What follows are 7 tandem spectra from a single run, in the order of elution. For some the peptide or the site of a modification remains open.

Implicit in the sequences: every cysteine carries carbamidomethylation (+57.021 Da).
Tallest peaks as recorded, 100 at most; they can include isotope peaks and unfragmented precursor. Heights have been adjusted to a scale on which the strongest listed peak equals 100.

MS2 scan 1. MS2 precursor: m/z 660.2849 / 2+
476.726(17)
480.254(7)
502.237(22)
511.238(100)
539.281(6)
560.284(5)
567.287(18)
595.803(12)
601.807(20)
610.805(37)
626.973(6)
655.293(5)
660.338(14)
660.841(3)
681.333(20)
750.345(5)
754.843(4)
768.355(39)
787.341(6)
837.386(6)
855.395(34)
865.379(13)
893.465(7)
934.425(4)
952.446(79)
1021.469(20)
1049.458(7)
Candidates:
  SLS[Phospho]PSSNSAFSR - 99%
Modifications: phosphorylation on S3
Neutral mass: 1318.555 Da
Fragment assignments: 511.238 = y10-H3PO4++, 952.446 = y9+, 768.355 = y7+, 855.395 = y8+, 681.333 = y6+, 1021.469 = y10-H3PO4+, 567.287 = y5+, 476.726 = y9++, 480.254 = y4+, 837.386 = y8-H2O+, 655.293 = b7-H3PO4+, 750.345 = y7-H2O+, 934.425 = y9-H2O+

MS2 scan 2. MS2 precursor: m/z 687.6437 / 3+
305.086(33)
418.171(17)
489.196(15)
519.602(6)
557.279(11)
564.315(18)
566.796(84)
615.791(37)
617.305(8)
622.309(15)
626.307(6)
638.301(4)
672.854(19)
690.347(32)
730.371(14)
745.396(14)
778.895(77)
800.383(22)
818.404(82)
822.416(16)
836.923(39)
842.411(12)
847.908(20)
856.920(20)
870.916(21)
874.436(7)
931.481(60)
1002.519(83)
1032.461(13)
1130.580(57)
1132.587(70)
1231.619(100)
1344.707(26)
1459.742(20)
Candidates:
  SYS[Phospho]SPDITQAIQEEEKR - 65%
  SYSS[Phospho]PDITQAIQEEEKR - 20%
  S[Phospho]YSSPDITQAIQEEEKR - 10%
The fragments leave the site open.
Neutral mass: 2059.909 Da
Fragment assignments, taking the likeliest candidate: 1231.619 = y10+, 1002.519 = y8+, 818.404 = y6+, 778.895 = y13++, 931.481 = y7+, 1130.580 = y9+, 690.347 = y5+, 1344.707 = y11+, 800.383 = y6-H2O+, 1459.742 = y12+, 856.920 = y15-H3PO4++, 672.854 = y11++, 822.416 = y14++, 730.371 = y12++, 1032.461 = b10-H3PO4+, 557.279 = y9-NH3++

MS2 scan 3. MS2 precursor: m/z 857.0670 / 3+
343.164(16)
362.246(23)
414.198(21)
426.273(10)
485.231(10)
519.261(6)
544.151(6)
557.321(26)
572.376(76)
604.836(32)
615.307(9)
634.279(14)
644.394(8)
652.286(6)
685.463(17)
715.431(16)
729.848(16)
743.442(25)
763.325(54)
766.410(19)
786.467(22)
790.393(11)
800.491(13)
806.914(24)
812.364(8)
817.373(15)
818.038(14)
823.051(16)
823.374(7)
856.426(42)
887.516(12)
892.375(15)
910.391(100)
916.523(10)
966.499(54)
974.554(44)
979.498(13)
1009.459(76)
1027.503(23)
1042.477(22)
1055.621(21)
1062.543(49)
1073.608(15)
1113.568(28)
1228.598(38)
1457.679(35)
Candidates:
  S[Phospho]SSSSSQPEHSAMLVSTAASPSLIK - 25%
  SSSSSSQPEHS[Phospho]AMLVSTAASPSLIK - 15%
  SSSSSS[Phospho]QPEHSAMLVSTAASPSLIK - 15%
  SSSS[Phospho]SSQPEHSAMLVSTAASPSLIK - 10%
  something unlisted - 35%
The fragments leave the site open.
Neutral mass: 2568.179 Da
Fragment assignments, taking the likeliest candidate: 1062.543 = y21-NH3++, 974.554 = y10+, 786.467 = y8+, 715.431 = y7+, 1073.608 = y11+, 887.516 = y9+, 644.394 = y6+

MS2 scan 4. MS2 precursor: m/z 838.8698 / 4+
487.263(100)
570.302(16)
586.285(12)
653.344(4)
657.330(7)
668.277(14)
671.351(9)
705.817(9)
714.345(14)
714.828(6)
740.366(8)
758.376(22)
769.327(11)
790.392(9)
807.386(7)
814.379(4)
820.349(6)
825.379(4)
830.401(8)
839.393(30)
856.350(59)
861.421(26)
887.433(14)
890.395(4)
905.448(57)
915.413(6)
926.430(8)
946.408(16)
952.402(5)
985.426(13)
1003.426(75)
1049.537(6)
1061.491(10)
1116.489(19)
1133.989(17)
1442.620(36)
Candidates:
  TVAIS[Phospho]DAAQLPHDYCTTPGGTLFSTT[Phospho]PGGTR - 15%
  T[Phospho]VAISDAAQLPHDYCTTPGGTLFSTT[Phospho]PGGTR - 15%
  TVAISDAAQLPHDYCTT[Phospho]PGGTLFSTT[Phospho]PGGTR - 15%
  TVAISDAAQLPHDY[Phospho]CTTPGGTLFSTT[Phospho]PGGTR - 10%
  something unlisted - 45%
The fragments leave the site open.
Neutral mass: 3351.450 Da
Fragment assignments, taking the likeliest candidate: 487.263 = y5+, 1003.426 = y9+, 856.350 = y8+, 905.448 = y9-H3PO4+, 758.376 = y8-H3PO4+, 1116.489 = y10+, 570.302 = y6-H3PO4+, 668.277 = y6+, 985.426 = y9-H2O+, 769.327 = y7+, 671.351 = y7-H3PO4+, 705.817 = y14-H2O++, 714.828 = y14++, 814.379 = precursor-H3PO4++++

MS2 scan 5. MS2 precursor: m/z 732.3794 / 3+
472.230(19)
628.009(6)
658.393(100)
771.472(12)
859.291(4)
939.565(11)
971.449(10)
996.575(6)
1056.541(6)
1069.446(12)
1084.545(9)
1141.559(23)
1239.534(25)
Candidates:
  QDDS[Phospho]PPRPIIGPALPPGFIK - 60%
  something unlisted - 40%
Neutral mass: 2194.116 Da
Fragment assignments: 658.393 = y6+, 1239.534 = b11-NH3+, 1069.446 = b9-NH3+, 771.472 = y7+, 939.565 = y9+, 996.575 = y10+, 859.291 = b7-NH3+

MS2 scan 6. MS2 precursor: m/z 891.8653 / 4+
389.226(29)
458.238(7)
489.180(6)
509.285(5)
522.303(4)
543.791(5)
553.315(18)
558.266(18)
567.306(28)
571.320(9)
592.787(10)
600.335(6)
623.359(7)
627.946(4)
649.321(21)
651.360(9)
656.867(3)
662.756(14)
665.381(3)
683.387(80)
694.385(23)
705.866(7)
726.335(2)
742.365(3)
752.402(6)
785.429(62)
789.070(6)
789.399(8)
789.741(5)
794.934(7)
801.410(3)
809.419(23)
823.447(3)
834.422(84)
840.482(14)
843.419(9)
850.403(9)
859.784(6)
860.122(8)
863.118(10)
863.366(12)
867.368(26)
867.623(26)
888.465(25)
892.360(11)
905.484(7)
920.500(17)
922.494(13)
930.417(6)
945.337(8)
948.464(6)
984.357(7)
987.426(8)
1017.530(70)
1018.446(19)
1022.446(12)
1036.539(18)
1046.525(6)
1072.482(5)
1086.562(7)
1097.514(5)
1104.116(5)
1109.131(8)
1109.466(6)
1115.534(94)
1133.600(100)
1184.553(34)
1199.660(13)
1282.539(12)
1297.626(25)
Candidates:
  VDYS[Phospho]VWDHIEVS[Phospho]DDEDETHPNIDTASLFR - 45%
  VDYS[Phospho]VWDHIEVSDDEDET[Phospho]HPNIDTASLFR - 25%
  VDY[Phospho]SVWDHIEVS[Phospho]DDEDETHPNIDTASLFR - 10%
  something unlisted - 20%
The fragments leave the site open.
Neutral mass: 3563.432 Da
Fragment assignments, taking the likeliest candidate: 1133.600 = y10+, 567.306 = y10++, 867.623 = precursor-H3PO4++++ isotope, 867.368 = precursor-H3PO4++++, 694.385 = y6+, 809.419 = y7+, 1036.539 = y9+, 662.756 = b10++, 922.494 = y8+, 1022.446 = y18-H3PO4++, 945.337 = b7+, 905.484 = y8-NH3+, 930.417 = y16++, 1097.514 = b9-H3PO4+, 522.303 = y4+, 742.365 = y13-NH3++

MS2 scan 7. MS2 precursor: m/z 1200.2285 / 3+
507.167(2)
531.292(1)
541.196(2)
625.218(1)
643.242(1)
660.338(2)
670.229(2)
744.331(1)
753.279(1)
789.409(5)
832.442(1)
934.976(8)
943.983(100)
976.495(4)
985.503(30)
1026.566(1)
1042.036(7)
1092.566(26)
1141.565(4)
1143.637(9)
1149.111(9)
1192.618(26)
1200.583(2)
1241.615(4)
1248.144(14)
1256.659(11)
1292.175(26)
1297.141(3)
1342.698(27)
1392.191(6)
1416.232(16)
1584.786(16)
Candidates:
  YFDDEFTAQSITIT[Phospho]PPDRYDSLGLLELDQR - 99%
Modifications: phosphorylation on T14
Neutral mass: 3597.664 Da
Fragment assignments: 943.983 = y16++, 985.503 = y17-H3PO4++, 1342.698 = y24-H3PO4++, 1092.566 = y19-H3PO4++, 1192.618 = y21-H3PO4++, 1292.175 = y23-H3PO4++, 1416.232 = y25-H3PO4++, 1256.659 = y22-H3PO4++, 1143.637 = y10+, 1149.111 = y20-H3PO4++, 934.976 = y16-H2O++, 1042.036 = y18-H3PO4++, 789.409 = y13++, 1141.565 = y19++, 1241.615 = y21++, 1297.141 = y22-NH3++, 660.338 = y5+, 541.196 = b4+, 670.229 = b5+, 744.331 = int PPDRYD, 531.292 = y4+

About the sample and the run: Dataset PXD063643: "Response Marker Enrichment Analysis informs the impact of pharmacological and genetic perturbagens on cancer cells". Origin (species): Homo sapiens. The sample: strain: P31/FUJ; material: acute myeloid leukaemia cell line cells; health: acute myeloid leukaemia; treatment: cytarabine; dose: 2 µM; time: 6 h; extract: phosphopeptide enrichment (TiO2). Digestion enzyme: trypsin. Analysis was carried out on Q Exactive.